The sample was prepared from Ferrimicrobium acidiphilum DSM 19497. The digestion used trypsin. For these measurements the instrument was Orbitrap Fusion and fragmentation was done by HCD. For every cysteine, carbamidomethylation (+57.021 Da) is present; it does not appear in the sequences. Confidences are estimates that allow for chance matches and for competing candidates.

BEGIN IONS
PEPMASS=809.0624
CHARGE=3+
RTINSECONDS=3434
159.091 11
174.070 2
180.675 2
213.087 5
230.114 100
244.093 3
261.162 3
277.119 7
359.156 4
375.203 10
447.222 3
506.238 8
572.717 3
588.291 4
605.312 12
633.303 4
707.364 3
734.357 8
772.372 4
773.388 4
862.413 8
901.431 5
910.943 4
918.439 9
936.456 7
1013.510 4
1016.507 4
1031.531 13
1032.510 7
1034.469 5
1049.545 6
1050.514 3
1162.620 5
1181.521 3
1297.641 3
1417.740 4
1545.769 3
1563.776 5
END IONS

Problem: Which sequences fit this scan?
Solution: LFNMVETTILDGTQWAVFEPN (confidence 99%)

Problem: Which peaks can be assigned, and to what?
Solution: 159.091 imm(W), 213.087 y2-NH3, 230.114 y2, 261.162 b2, 277.119 FE internal, 359.156 y3, 375.203 b3, 447.222 AVFE internal, 506.238 b4, 588.291 b5-NH3, 605.312 b5, 734.357 b6, 862.413 y7, 918.439 b8-H2O, 936.456 b8, 1031.531 b9-H2O, 1032.510 b9-NH3, 1049.545 b9, 1162.620 b10, 1545.769 b14-H2O, 1563.776 b14

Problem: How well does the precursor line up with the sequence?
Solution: Against the calculated m/z of 809.0630, the error is -0.7 ppm.

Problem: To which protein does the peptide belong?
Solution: Phage tail sheath protein (FEAC_28460, A0A0D8FR14), residues 421 to 441.